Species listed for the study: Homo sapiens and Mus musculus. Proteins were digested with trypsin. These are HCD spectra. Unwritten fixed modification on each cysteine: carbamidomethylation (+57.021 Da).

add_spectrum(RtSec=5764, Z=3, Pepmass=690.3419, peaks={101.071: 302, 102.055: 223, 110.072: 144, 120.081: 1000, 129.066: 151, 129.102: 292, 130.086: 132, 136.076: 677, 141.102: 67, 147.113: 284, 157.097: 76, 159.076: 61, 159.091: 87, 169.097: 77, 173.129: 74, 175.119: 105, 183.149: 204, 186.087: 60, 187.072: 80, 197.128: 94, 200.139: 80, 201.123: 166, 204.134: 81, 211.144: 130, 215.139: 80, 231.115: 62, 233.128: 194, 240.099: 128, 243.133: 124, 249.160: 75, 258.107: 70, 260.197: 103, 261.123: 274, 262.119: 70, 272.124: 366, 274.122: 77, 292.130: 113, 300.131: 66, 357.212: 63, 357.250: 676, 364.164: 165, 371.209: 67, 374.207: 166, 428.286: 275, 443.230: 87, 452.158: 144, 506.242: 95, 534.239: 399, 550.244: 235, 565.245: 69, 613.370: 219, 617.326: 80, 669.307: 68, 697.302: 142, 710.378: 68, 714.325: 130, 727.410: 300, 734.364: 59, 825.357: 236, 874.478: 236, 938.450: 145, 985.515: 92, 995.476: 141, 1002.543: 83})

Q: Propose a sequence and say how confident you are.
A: PYLCYQLEQFNGQAPLK
Match probability: 0.99

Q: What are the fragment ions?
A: y1 (147.113), y2 (260.197), y3 (357.250), y4 (428.286), y6 (613.370), y7 (727.410), y8 (874.478), y9 (1002.543), b2 (261.123), b3 (374.207), b4 (534.239), b5 (697.302), b6 (825.357), b7 (938.450), y1-18 (129.102), y1-17 (130.086), y7-17 (710.378), y9-17 (985.515), a2 (233.128), a4 (506.242), a5 (669.307), int. AP-28 (141.102), int. AP (169.097), int. PL-28 (183.149), int. GQ (186.087), int. PL (211.144), int. LE-28 (215.139), int. EQ-18 (240.099), int. LE (243.133), int. EQ (258.107), int. FN (262.119), int. LC (274.122), int. YQ (292.130), int. NGQ (300.131), int. CYQ (452.158), int. LCYQ (565.245), Q immonium (101.071), E immonium (102.055), F immonium (120.081), Y immonium (136.076)

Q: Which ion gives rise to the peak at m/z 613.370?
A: The identity of the m/z 613.370 peak is y6: the last 6 residues (GQAPLK), charge 1+.

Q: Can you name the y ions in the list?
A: y1, y2, y3, y4, y6, y7, y8 and y9.